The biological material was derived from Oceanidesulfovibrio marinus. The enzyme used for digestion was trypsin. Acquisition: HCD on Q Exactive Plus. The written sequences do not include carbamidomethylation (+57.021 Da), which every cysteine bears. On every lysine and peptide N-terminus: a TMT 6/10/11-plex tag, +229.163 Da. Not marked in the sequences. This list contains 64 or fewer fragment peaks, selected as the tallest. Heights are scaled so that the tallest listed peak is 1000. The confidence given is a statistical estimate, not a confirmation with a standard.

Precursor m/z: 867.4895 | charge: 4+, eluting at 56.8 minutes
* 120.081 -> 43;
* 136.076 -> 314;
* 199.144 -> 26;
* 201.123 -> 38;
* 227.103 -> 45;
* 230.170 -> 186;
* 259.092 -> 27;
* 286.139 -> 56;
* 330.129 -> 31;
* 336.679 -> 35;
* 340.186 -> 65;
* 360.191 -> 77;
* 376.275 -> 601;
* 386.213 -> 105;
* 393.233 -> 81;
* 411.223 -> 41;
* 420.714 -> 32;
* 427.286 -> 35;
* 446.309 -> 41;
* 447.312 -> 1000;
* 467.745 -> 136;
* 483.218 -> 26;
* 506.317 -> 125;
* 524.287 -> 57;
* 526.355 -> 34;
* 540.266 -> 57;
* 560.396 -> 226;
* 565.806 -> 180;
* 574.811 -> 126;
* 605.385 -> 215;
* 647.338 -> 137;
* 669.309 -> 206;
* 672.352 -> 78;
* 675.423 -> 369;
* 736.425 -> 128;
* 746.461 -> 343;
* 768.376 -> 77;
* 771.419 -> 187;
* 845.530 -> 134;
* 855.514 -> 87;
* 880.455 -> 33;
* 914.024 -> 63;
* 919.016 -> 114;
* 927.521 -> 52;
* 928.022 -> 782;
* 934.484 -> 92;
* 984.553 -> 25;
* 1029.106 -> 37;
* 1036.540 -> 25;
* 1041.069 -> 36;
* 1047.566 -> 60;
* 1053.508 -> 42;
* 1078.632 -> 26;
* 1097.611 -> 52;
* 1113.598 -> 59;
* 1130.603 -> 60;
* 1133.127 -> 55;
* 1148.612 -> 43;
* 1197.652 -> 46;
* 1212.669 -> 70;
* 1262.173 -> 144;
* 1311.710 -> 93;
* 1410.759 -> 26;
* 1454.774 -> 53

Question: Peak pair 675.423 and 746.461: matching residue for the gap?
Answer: The gap equals 71.038 and corresponds to alanine (A), which has a residue mass of 71.037.

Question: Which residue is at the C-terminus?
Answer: Lysine, K.

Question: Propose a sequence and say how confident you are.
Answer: EGQQVYLTYVSKPELAEEVVADIAK
Posterior probability: 0.99

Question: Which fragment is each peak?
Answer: y1+ 376.275, y2+ 447.312, y3+ 560.396, y4+ 675.423, y5+ 746.461, y6+ 845.530, y15++ 1029.106, y16++ 1078.632, b4+ 672.352, b5+ 771.419, b6+ 934.484, b7+ 1047.566, b8+ 1148.612, b12++ 928.022, b14++ 1041.069, b15++ 1097.611, b16++ 1133.127, b17++ 1197.652, b18++ 1262.173, b19++ 1311.710, b8-H2O+ 1130.603, b12-H2O++ 919.016, internal VV 199.144, internal PE 227.103, internal EE 259.092, internal VAD 286.139, internal AEE 330.129, internal PEL 340.186, internal PELA 411.223, internal PELAE 540.266, internal PELAEE 669.309, imm(Y) 136.076, tag ion 230.170